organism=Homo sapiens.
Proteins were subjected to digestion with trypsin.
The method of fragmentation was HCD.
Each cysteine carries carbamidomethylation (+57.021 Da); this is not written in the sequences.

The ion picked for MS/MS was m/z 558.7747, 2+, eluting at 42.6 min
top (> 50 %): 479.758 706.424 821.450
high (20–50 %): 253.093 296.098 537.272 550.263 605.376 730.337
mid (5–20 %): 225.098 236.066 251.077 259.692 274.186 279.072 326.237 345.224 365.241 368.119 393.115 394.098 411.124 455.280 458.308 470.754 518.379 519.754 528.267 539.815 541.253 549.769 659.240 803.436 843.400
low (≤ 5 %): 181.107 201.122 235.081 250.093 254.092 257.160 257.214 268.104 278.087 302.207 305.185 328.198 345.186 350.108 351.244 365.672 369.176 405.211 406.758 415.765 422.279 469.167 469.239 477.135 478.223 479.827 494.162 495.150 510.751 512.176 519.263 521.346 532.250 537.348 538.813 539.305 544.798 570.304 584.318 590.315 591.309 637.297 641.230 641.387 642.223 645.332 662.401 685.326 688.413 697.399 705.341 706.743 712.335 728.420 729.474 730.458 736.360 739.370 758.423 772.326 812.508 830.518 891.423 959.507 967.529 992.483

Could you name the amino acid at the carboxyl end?
Residue: arginine (R).

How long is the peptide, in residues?
Peptide length = 9 residues.

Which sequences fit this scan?
[Carbamyl]-DHDTFLAVR (prob. 99%)

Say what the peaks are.
274.186 = y2, 345.224 = y3, 458.308 = y4, 605.376 = y5, 706.424 = y6, 821.450 = y7, 479.758 = y8++, 296.098 = b2, 411.124 = b3, 512.176 = b4, 659.240 = b5, 772.326 = b6, 257.160 = y2-NH3, 328.198 = y3-NH3, 688.413 = y6-H2O, 803.436 = y7-H2O, 470.754 = y8-H2O++, 278.087 = b2-H2O, 393.115 = b3-H2O, 494.162 = b4-H2O, 641.230 = b5-H2O, 268.104 = a2, 549.769 = precursor-H2O++, 550.263 = precursor-NH3++, 225.098 = int(HD-CO), 253.093 = int(HD)